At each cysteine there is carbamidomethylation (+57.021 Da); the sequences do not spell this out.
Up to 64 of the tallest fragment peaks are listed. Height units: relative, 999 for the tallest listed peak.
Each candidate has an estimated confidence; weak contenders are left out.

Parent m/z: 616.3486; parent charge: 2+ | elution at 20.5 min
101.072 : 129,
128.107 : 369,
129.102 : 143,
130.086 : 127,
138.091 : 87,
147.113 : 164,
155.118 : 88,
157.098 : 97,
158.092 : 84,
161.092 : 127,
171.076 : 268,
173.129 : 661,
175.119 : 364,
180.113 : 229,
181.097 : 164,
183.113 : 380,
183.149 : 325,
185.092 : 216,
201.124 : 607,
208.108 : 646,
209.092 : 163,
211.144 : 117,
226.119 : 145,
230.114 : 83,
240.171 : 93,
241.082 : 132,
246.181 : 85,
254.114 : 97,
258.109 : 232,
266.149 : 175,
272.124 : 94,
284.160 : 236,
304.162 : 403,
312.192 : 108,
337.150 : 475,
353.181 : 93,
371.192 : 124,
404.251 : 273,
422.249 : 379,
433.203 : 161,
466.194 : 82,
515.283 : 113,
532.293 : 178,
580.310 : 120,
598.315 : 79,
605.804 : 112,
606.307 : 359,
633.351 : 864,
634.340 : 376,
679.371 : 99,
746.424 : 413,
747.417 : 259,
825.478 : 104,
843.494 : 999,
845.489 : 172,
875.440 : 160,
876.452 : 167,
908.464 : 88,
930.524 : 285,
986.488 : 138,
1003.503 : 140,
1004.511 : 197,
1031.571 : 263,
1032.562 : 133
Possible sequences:
* VTTSPITQGTVK | 99%
Explained intensity: 41%; Protein: Uncharacterized protein (PHATRDRAFT_49618, B7GB85); Protein positions: 931-942; Stretches of unproven order: V1-T2, P5-I6, T7-Q8, G9-T10
Annotation: {"843.494": "y8", "633.351": "y6", "173.129": "a2", "201.124": "b2", "183.113": "b2-H2O", "422.249": "y8^2", "930.524": "y9", "404.251": "y4", "1031.571": "y10", "284.160": "b3-H2O", "147.113": "y1", "129.102": "y1-H2O", "101.072": "imm Q", "130.086": "y1-NH3", "371.192": "b4-H2O", "515.283": "y5-NH3", "312.192": "internal PIT", "825.478": "y8-H2O", "246.181": "y2"}

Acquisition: Derived from Phaeodactylum tricornutum. The sample: strain: Pt1 CCMP2561; material: cells; time: 7 days. Protease: trypsin. The measurements used Q Exactive HF as the mass spectrometer and HCD for fragmentation.